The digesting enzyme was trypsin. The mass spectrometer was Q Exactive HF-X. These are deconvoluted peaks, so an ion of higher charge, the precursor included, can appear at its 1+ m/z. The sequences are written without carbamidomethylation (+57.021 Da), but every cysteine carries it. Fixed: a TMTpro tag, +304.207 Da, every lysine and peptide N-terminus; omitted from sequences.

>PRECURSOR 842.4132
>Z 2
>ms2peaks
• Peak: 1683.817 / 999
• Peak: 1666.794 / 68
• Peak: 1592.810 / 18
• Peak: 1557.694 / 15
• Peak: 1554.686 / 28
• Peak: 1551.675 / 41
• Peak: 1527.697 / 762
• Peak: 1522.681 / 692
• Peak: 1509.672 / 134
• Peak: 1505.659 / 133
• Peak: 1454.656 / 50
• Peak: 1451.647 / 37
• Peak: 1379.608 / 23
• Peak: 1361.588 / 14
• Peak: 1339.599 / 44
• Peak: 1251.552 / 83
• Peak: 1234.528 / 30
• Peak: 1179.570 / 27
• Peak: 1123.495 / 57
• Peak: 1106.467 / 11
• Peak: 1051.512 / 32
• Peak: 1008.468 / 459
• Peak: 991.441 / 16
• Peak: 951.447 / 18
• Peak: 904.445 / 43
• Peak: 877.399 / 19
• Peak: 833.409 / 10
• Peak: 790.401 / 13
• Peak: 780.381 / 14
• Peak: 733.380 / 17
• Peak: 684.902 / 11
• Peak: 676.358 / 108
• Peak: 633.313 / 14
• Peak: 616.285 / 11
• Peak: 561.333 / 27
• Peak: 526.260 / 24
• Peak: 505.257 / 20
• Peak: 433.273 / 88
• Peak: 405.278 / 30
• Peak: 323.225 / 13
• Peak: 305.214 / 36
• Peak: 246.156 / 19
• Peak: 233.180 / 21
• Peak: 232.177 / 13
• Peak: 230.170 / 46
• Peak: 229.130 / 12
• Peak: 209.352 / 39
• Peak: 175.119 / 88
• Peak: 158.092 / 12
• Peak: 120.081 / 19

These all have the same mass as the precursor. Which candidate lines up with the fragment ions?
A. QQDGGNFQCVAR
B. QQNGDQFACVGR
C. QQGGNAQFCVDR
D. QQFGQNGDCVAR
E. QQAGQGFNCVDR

Choose A, QQDGGNFQCVAR.

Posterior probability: 0.99
Peak labels: F immonium 120.081, y1-NH3+ 158.092, y1+ 175.119, y2-NH3+ 229.130, y2+ 246.156, tag ion 305.214, a1+ 405.278, b1+ 433.273, y4+ 505.257, b2+ 561.333, y5-NH3+ 616.285, y5+ 633.313, b3+ 676.358, b4+ 733.380, y6+ 780.381, b5+ 790.401, prec-H2O++ 833.409, y7-NH3+ 877.399, b6+ 904.445, y8+ 951.447, y9-NH3+ 991.441, y9+ 1008.468, b7+ 1051.512, y10-NH3+ 1106.467, y10+ 1123.495, b8+ 1179.570, y11-NH3+ 1234.528, y11+ 1251.552, b9+ 1339.599, prec+ 1683.817